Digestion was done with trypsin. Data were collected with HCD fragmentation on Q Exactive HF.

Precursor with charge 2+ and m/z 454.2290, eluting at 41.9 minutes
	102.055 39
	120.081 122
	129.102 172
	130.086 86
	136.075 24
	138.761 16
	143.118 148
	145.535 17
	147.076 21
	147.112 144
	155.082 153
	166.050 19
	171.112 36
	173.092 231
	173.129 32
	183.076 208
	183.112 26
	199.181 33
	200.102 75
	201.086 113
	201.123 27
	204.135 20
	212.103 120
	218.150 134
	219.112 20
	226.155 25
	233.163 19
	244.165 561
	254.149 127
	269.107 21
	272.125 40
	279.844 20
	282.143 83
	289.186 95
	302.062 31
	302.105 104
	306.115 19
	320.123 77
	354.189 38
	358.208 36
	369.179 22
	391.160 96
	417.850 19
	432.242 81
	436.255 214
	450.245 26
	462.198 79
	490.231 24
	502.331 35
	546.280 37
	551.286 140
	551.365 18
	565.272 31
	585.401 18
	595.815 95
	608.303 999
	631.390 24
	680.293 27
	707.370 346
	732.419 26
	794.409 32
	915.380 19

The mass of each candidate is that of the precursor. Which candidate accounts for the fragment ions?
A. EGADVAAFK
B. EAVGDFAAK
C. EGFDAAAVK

Selected: B, EAVGDFAAK. b and y ions with a match: 2 for A, 9 for B and 1 for C.

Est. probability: 99%
Matched peaks:
102.06	a1
120.08	immonium F
129.10	y1-18
130.09	y1-17
143.12	internal-AV-28
147.11	y1
171.11	internal-AV
173.09	a2
183.08	b2-18
201.09	b2
201.12	y2-17
218.15	y2
219.11	internal-FA
272.13	internal-VGD
282.14	b3-18
289.19	y3
320.12	internal-GDF
354.19	y7^2
391.16	internal-GDFA
436.26	y4
551.29	y5
608.30	y6
707.37	y7